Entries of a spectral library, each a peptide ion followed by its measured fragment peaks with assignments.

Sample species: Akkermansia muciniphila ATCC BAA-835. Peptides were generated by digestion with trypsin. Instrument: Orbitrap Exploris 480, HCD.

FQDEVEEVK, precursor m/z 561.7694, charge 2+
(120.08,100) <Imm-F>
(847.41,51) <y7>
(540.29,33)
(165.10,31)
(175.12,24)
(544.29,24)
(129.10,20) <y1-18>
(958.44,17) <y8-17>
(552.78,16)
(545.27,16)
(276.13,15) <b2>
(558.32,12)
(246.18,12) <y2>
(147.11,11) <y1>
(557.32,11)
(504.27,11) <y4>
(331.22,10)
(603.34,9) <y5>
(732.38,9) <y6>
(966.48,9)
(602.23,8)
(948.46,8)
(259.11,8) <b2-17>
(650.00,8)
(110.07,7)
(650.34,7)
(861.45,7)
(479.23,7) <y8-18(2+)>
(375.22,7) <y3>
(975.48,7)
(522.26,6)
(805.41,6)
(640.36,6)
(754.38,6)
(803.43,6)
(482.75,6)
(804.91,6)
(358.16,5) <int EVE>
(227.10,5)
(130.09,5) <y1-17>
(391.16,5) <b3>
(947.48,5)
(539.78,5)
(242.08,5)
(136.08,5)
(473.18,5)
(527.26,5)
(159.08,5)
(533.28,4)
(245.08,4) <int DE>
(974.50,4)
(455.18,4)
(790.39,4)
(131.08,4)
(198.09,4)
(112.09,4)
(102.05,4) <Imm-E>
(357.21,4) <y3-18>
(925.97,4)
(174.09,4)
(544.77,3)
(682.35,3)
(792.37,3)
(159.09,3)
Probability correct: 99%

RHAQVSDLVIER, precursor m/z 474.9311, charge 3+
(493.26,100) <b4>
(417.25,100) <y3>
(516.31,96) <y4>
(247.13,95) <b4(2+)>
(831.46,82) <y7>
(794.39,79) <b7>
(744.43,60) <y6>
(629.40,55) <y5>
(175.12,51) <y1>
(397.70,51) <b7(2+)>
(129.10,43)
(233.14,39)
(365.20,29) <b3>
(282.67,22)
(229.12,21) <int DL>
(296.67,20) <b5(2+)>
(304.16,20) <y2>
(191.62,20)
(907.48,19) <b8>
(592.33,18) <b5>
(564.34,17) <a5>
(930.53,17) <y8>
(466.26,17)
(294.17,17) <b2>
(388.69,17) <b7-18(2+)>
(201.12,16) <int DL-28>
(185.16,16) <int LV-28>
(101.07,15) <Imm-Q>
(340.19,13) <b6(2+)>
(274.16,13)
(104.05,12)
(568.32,12)
(207.11,12)
(331.18,11) <b6-18(2+)>
(465.27,11) <a4>
(777.36,11) <b7-17>
(565.33,10)
(622.34,9)
(647.36,9)
(203.12,9)
(548.29,9)
(136.08,9)
(623.34,9)
(813.45,9) <y7-18>
(714.42,9)
(471.27,8)
(172.07,8)
(213.16,8) <int LV>
(285.16,8)
(287.13,8) <y2-17>
(621.34,8)
(112.09,8) <Imm-R-17>
(414.25,8)
(110.07,7) <Imm-H>
(850.39,7)
(454.24,7) <b8(2+)>
(226.12,6)
(679.36,6) <b6>
(790.40,6)
(687.38,6)
(792.44,6)
(400.22,6) <y3-17>
(736.43,6)
(575.31,6) <b5-17>
Probability correct: 99%

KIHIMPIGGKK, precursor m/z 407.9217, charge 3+
(599.39,100) <y6>
(701.40,99)
(129.10,84) <y1-18>
(389.25,76) <y4>
(614.37,67)
(372.22,61) <y4-17>
(104.05,52) <Imm-M>
(492.33,45) <b4>
(379.25,43) <b3>
(250.12,40)
(438.22,39)
(173.13,39)
(300.20,38) <y6(2+)>
(147.11,38) <y1>
(537.29,36)
(502.34,30) <y5>
(136.08,25)
(443.26,24)
(437.23,23)
(183.15,22)
(623.37,22) <b5>
(390.68,22)
(251.15,21)
(700.39,21)
(305.18,21)
(201.12,20)
(475.30,20) <b4-17>
(613.37,19)
(251.13,18)
(274.19,18)
(175.12,18)
(120.08,16)
(362.22,16) <b3-17>
(436.23,15)
(536.30,15)
(130.09,15) <y1-17>
(453.28,15) <int PIGGK>
(234.15,15)
(110.07,14) <Imm-H>
(392.23,14)
(391.19,14)
(243.14,13) <int GGK>
(258.15,12)
(226.12,12)
(235.15,12)
(295.19,12)
(312.19,12) <b5(2+)>
(186.12,12)
(360.72,11) <b6(2+)>
(234.12,11)
(710.35,11)
(287.18,10)
(556.33,10)
(464.33,10) <a4>
(240.14,10)
(606.34,9) <b5-17>
(711.37,9)
(535.29,9)
(730.43,9) <y7>
(361.23,9) <b3-18>
(595.38,9) <a5>
(288.19,9)
(315.13,8)
(616.36,8)
Probability correct: 99%

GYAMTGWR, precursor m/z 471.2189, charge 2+
(726.46,100)
(613.38,91)
(839.55,56)
(721.34,53) <y6>
(193.10,47) <a2>
(136.08,41) <Imm-Y>
(175.07,37)
(214.12,34)
(186.12,31)
(519.27,30) <y4>
(650.31,30) <y5>
(129.10,26)
(242.08,24)
(221.09,23) <b2>
(271.14,22)
(607.32,20)
(185.06,16)
(130.05,15)
(460.25,15)
(827.39,14)
(370.21,14)
(203.07,13)
(327.20,12)
(175.12,11) <y1>
(292.13,11) <b3>
(598.37,10)
(363.73,10)
(260.09,10)
(572.26,9)
(556.35,8)
(418.22,8) <y3>
(485.28,8)
(199.18,7)
(414.25,7)
(301.19,7)
(553.30,7)
(157.10,7)
(770.38,7)
(938.62,6)
(185.16,6)
(361.19,6)
(554.26,6)
(473.20,6)
(331.16,6)
(426.28,6)
(342.21,6)
(120.08,5)
(457.30,5)
(115.05,5)
(313.19,5)
(359.15,5)
(171.11,5)
(711.45,5)
(420.28,5)
(736.44,4)
(157.06,4)
(615.37,4)
(463.23,4)
(730.46,4)
(564.84,4)
(596.36,4)
(709.43,4)
(213.16,4)
(147.11,4)
Probability correct: 99%